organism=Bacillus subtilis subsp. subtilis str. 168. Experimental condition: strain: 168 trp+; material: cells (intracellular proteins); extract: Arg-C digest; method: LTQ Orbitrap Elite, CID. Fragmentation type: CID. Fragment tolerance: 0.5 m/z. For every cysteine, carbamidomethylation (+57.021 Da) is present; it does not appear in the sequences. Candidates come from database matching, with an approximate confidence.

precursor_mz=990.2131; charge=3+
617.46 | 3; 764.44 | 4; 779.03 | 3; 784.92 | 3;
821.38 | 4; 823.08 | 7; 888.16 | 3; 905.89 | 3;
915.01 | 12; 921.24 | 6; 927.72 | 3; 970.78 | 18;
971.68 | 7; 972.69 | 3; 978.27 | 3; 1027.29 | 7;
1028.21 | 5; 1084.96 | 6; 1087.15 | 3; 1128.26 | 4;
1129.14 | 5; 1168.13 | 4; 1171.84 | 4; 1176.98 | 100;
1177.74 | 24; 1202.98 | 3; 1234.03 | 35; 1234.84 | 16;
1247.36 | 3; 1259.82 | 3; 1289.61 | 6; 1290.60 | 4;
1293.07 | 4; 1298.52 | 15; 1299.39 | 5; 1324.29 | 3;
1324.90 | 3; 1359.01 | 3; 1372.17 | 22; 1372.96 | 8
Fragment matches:
ion	m/z
y11	1171.84
y15^2	764.44
y18^2	921.24
y19^2	970.78
y20^2	1027.29
y22^2	1128.26
y23^2	1176.98
y24^2	1234.03
y25^2	1298.52
y26^2	1372.17
y26^3	915.01
b5	617.46
Suggested sequence: LLFENPSDIVSLIEAGVPIKTVNVGGMR
Chance of being right: 90%
Elemental formula: C133H222N34O40S
Theoretical neutral mass: 2967.6103 Da
Mass error: +2.4 ppm
Cleavages seen: 10 of 27
From protein: PTS system fructose-specific EIIB component (levE, P26380)
Termini: one end was not made by the enzyme